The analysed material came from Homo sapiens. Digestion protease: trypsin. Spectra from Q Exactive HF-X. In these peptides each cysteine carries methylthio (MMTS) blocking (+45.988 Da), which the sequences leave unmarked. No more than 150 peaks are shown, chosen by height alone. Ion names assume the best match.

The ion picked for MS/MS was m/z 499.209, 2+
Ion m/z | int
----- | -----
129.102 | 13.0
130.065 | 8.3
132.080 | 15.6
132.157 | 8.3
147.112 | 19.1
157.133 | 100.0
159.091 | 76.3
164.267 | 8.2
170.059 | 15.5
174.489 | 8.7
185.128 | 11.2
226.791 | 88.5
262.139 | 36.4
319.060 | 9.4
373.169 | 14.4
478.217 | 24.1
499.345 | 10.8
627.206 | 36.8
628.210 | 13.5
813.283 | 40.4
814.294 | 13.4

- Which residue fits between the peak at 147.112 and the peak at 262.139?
  gap=115.027; residue=aspartate (D); residue mass=115.027

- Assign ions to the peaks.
  147.11 [y1+], 262.14 [y2+], 478.22 [y4+], 627.21 [y5+], 813.28 [y6+], 185.13 [b2+], 129.10 [y1-H2O+], 373.17 [y3-H2O+], 157.13 [a2+], 159.09 [immonium W], 628.21 [y5+ isotope]

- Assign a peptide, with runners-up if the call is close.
    ALWCSEDK	very high, 99%

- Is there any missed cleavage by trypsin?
  None.

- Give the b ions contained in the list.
  b2.

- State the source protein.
  Serine-threonine kinase receptor-associated protein (STRAP, Q9Y3F4), residues 149 to 156.

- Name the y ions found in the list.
  y1, y2, y4, y5 and y6.